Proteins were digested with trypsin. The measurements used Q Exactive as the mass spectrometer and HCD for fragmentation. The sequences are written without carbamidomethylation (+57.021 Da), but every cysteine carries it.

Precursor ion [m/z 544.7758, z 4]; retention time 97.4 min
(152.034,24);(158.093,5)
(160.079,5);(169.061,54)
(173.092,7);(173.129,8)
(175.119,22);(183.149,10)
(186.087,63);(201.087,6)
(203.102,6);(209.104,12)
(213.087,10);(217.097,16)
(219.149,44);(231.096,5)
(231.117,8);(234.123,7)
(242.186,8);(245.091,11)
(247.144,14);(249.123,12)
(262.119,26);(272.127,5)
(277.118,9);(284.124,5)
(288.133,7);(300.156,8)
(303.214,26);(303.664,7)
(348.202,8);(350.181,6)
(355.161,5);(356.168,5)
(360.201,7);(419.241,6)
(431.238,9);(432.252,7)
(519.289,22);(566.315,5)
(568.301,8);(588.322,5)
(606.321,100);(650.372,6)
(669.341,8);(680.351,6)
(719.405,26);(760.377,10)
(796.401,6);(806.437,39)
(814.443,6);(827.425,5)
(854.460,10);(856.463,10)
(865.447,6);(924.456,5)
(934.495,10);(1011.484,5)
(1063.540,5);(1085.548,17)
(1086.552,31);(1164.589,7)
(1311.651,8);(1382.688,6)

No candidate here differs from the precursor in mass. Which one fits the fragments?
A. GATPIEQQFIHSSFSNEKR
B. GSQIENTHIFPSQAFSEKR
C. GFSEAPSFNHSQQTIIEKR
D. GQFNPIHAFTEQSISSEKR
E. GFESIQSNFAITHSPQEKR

D, sequence GQFNPIHAFTEQSISSEKR.

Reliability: 99%
Marked peaks: 158.093 a2, 169.061 b2-NH3, 175.119 y1, 186.087 b2, 203.102 internal TE-CO, 209.104 internal HA, 213.087 internal TE-H2O, 231.096 internal TE, 234.123 internal FN-CO, 249.123 internal FT, 262.119 internal FN, 303.214 y2, 303.664 y5 2+, 348.202 internal PIH, 419.241 internal PIHA, 432.252 y3, 519.289 y4, 606.321 y5, 719.405 y6, 760.377 y13 2+, 806.437 y7, 934.495 y8, 1063.540 y9, 1164.589 y10, 1311.651 y11, 1382.688 y12
Probably mixed in: VFETAAEVLKPYGVTHAGQR [z=4] - 247.144 b2, 360.201 y3, 431.238 y4, 669.341 y6, 1085.548 y10